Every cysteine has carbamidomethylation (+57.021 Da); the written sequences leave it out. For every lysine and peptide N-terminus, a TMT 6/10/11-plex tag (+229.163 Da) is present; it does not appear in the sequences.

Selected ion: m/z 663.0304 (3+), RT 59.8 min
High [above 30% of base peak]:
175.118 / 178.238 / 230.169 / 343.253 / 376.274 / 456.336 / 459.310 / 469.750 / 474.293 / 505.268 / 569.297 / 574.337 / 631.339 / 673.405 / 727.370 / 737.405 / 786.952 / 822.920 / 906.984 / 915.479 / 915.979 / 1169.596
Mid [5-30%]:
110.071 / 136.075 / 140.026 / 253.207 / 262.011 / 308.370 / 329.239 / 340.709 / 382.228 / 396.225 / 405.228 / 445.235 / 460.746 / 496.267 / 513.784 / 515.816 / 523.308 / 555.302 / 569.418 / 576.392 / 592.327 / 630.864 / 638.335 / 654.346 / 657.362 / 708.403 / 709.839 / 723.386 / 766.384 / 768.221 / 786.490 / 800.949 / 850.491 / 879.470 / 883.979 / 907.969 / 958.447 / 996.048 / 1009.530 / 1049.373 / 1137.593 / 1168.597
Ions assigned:
m/z 376.27: y1 +K
m/z 523.31: y2 +M[Oxidation]
m/z 638.34: y3 +D
m/z 737.41: y4 +V
m/z 850.49: y5 +I
m/z 822.92: y12++
m/z 343.25: b1 +I
m/z 474.29: b2 +M
m/z 708.40: b4 +PH
m/z 405.23: b5++ +T
m/z 469.75: b6++ +E
m/z 1009.53: b7 +A
m/z 505.27: b7++
m/z 1137.59: b8 +Q
m/z 569.30: b8++
m/z 459.31: y2-CH4SO
m/z 574.34: y3-CH4SO
m/z 673.41: y4-CH4SO
m/z 786.49: y5-CH4SO
m/z 631.34: y9-H2O++
m/z 396.23: b5-H2O++
m/z 460.75: b6-H2O++
m/z 496.27: b7-H2O++
m/z 110.07: imm(H)
m/z 230.17: tag ion
Proposed sequence: IMPHTEAQIVDM[Oxidation]K
Match probability: 99%
Also possible: none found
Modified residues: oxidation on M12
Formula: C81[13C]8H149N19[15N]2O25S2
Theoretical neutral mass: 1986.0684 Da
Precursor mass error: +0.5 ppm
Share of listed intensity explained: 49%
Backbone bonds with an ion: 11 of 12
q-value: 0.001
Source protein: Medium-chain acyl-CoA ligase ACSF2, mitochondrial (ACSF2, A0ABI8ADC0)
Location: 408-420
Precursor neutral mass: 1986.069 Da
Order taken from the database: P3-H4

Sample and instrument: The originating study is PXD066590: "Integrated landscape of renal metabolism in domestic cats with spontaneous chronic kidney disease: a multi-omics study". Sample from Felis catus. Sample conditions: material: kidney medulla. Digestion of the proteins employed trypsin. Measured on Orbitrap Fusion Lumos.